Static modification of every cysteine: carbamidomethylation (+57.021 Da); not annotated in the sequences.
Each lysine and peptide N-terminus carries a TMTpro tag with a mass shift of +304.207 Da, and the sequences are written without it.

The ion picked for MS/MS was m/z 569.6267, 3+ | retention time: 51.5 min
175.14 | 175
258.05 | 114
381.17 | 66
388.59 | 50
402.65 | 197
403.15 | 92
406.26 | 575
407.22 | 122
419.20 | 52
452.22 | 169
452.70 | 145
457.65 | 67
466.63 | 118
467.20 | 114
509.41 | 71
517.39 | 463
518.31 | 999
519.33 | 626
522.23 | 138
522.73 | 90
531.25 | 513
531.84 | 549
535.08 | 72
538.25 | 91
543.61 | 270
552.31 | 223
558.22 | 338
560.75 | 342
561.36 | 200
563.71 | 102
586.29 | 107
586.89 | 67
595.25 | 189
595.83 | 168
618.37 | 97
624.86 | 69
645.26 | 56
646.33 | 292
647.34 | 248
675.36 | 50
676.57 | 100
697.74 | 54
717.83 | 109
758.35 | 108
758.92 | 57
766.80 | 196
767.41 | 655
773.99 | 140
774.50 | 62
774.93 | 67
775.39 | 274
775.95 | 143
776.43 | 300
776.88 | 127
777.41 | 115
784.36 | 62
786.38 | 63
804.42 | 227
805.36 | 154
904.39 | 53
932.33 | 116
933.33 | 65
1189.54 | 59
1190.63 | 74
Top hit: TPDGEQEQPFVR (99%)
Theoretical neutral mass: 1705.8596 Da
Mass error: -0.8 ppm
Protein: Tricorn protease homolog (KY5_2665c, A0A291Q885)
Peak assignments:
y1+	175.14
b1+	406.26
b1+ M+1	407.22
y7++	452.22
b6-H2O++	457.65
b6++	466.63
y4+	518.31
b7-H2O++	522.23
b7++	531.25
parent-H2O+++	563.71
b8-H2O++	586.29
b8++	595.25
b3+	618.37
y5+	646.33
b4+	675.36
b10++	717.83
b11++	766.80
y6+	775.39
a5+	776.43
b5-H2O+	786.38
b5+	804.42
b6+	932.33
b6+ M+1	933.33
b8+	1189.54

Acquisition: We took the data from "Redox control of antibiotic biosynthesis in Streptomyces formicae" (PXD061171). This sample is of Streptomyces formicae origin. Biomass from SFM agar (5 days, cellophane) lysed in SDS, chloroform/methanol precipitation, trypsin digestion in SDC, TMT16plex labelling, pooled, high-pH reversed-phase fractionation, LC-MS/MS on Orbitrap Eclipse. Recorded for this sample: material: whole-cell biomass; medium: SFM agar; time: 5 days growth. The sample was digested using trypsin. MS/MS on Orbitrap Eclipse, fragmentation by CID. Low-resolution MS/MS; allow 0.5 m/z on fragment masses.